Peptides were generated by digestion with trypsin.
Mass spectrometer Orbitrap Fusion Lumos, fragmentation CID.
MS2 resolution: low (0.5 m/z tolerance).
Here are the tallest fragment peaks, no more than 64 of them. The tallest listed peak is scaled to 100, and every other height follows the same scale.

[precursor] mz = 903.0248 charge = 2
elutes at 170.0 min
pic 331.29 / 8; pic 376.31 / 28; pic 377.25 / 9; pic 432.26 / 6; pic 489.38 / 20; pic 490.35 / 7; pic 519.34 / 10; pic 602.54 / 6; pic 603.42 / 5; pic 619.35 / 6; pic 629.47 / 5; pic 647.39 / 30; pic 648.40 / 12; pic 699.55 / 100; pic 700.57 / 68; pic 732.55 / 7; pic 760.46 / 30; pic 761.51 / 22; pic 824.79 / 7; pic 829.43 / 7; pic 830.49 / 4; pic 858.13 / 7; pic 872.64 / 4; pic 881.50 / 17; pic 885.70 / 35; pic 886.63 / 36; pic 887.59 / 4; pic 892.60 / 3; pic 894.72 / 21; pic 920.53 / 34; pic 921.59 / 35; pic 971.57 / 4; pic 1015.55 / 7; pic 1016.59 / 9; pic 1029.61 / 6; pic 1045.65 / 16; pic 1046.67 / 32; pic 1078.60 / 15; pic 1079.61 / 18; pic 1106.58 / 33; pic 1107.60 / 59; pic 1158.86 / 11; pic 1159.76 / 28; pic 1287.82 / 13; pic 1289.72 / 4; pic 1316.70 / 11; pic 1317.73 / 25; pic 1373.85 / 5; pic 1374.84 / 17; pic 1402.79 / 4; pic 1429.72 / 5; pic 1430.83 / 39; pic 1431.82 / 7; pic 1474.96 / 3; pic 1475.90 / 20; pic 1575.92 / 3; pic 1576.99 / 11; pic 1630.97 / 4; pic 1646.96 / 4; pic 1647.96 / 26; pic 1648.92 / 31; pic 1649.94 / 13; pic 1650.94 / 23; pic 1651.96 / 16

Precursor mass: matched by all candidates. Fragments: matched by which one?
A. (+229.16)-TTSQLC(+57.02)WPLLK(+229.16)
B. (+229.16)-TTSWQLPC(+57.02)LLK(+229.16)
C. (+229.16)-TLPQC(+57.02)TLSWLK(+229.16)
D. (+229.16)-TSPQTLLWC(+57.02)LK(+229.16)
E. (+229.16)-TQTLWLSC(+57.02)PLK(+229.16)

A, i.e. (+229.16)-TTSQLC(+57.02)WPLLK(+229.16). Matched b and y ions by option: 18 for A, 10 for B, 7 for C, 6 for D and 6 for E.

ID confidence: 99%
Peak labels: 376.31 = y1, 489.38 = y2, 602.54 = y3, 699.55 = y4, 885.70 = y5, 1045.65 = y6, 1158.86 = y7, 1373.85 = y9, 1474.96 = y10, 331.29 = b1, 432.26 = b2, 519.34 = b3, 647.39 = b4, 760.46 = b5, 920.53 = b6, 1106.58 = b7, 1316.70 = b9, 1429.72 = b10, 629.47 = b4-H2O, 619.35 = a4, 732.55 = a5, 892.60 = a6, 1078.60 = a7, 377.25 = y1 13C, 490.35 = y2 13C, 648.40 = b4 13C